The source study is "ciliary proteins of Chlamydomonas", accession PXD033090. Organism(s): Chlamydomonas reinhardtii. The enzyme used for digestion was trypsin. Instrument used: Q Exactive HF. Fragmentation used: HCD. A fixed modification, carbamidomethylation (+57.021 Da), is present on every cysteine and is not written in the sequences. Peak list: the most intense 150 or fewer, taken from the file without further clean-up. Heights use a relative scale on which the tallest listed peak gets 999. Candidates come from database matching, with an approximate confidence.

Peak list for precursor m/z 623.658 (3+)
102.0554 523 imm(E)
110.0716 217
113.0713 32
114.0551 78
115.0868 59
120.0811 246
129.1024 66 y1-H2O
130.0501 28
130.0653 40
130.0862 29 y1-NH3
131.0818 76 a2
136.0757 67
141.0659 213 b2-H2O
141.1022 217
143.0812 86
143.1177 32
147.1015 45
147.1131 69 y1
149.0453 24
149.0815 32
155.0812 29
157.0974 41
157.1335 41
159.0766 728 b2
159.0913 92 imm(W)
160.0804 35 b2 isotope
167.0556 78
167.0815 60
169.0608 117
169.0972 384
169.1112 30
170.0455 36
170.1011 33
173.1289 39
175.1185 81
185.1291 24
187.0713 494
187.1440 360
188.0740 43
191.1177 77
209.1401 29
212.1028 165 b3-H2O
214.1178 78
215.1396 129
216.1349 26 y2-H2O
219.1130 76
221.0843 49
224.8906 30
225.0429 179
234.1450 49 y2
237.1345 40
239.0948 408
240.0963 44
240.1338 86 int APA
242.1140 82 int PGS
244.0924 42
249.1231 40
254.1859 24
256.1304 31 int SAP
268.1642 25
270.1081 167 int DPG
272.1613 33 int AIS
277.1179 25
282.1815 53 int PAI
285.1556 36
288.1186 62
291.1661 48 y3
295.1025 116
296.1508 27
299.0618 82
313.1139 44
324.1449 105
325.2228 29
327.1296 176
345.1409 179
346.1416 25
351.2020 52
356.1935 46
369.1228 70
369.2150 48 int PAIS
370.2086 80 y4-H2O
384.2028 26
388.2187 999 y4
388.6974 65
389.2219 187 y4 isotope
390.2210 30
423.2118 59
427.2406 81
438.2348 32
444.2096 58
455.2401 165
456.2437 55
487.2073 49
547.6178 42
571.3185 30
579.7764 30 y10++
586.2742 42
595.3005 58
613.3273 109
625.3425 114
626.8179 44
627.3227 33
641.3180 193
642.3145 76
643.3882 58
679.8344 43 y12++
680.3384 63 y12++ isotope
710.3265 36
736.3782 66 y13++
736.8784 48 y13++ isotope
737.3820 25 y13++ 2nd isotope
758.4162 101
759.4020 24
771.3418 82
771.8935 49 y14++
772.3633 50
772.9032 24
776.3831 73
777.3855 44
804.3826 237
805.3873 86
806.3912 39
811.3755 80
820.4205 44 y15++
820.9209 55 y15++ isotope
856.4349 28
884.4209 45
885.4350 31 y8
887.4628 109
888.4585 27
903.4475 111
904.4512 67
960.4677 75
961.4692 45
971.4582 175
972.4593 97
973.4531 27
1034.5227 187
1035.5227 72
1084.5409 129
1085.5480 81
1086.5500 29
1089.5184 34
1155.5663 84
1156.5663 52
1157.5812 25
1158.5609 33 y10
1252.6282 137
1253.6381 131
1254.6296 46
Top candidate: ASAPAISISWRPEDPGSK, 0.99
PTMs: none
Calculated monoisotopic mass: 1867.9428 Da
Bonds covered: 11 of 17
Protein: Uncharacterized protein (CHLRE_12g508100v5, A8IK96)
Position in protein: 339-356
Organism: Chlamydomonas reinhardtii
Precursor neutral mass: 1867.952 Da